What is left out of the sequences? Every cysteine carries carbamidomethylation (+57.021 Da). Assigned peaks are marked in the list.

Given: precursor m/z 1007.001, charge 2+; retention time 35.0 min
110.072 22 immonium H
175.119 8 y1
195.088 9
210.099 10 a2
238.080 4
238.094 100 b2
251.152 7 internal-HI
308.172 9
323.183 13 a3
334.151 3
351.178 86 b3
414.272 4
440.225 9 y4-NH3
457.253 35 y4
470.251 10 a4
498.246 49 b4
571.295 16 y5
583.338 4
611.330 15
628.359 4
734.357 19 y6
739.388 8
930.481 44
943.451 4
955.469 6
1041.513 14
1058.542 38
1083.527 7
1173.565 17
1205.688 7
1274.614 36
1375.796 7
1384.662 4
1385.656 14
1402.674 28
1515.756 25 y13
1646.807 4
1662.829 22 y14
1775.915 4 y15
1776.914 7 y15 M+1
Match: [Carbamyl]-GHIFVQTDQPIYNPGQR
How sure: 40%

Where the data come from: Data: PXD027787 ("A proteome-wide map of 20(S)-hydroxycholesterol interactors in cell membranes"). The sample analysed here came from Mus musculus. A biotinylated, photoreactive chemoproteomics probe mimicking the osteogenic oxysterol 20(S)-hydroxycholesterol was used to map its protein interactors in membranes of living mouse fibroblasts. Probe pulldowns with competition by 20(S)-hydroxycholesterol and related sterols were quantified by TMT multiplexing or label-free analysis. The sample: strain: NIH3T3; material: cell lysate; extract: biotinylated 20(S)-hydroxycholesterol probe pulldown. Cleavage enzyme: trypsin. MS2 fragmentation method: HCD.